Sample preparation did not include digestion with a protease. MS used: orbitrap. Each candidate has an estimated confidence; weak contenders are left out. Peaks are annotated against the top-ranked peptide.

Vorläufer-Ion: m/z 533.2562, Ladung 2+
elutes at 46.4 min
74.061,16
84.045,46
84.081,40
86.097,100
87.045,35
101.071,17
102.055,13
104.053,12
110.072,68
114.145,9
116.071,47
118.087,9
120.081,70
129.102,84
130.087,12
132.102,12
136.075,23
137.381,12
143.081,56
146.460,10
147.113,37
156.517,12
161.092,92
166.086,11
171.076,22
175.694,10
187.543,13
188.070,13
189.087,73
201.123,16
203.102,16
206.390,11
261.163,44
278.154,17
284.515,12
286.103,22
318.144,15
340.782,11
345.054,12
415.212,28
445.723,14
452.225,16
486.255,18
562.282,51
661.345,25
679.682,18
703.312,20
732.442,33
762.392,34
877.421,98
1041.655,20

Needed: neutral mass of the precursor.
Mass (neutral) 1064.498 Da, computed as (m/z − 1.00728) × 2.

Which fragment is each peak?
74.061	immonium T
84.081	immonium K-NH3
104.053	immonium M
110.072	immonium H
120.081	immonium F
129.102	y1-H2O
130.087	y1-NH3
147.113	y1
161.092	a2
171.076	b2-H2O
189.087	b2
201.123	internal TV
278.154	y2
286.103	b3-H2O
415.212	y3
562.282	y4
661.345	y5
762.392	y6
877.421	y7

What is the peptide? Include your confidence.
1. STDTVFHMK, probability 0.99

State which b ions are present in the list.
b2.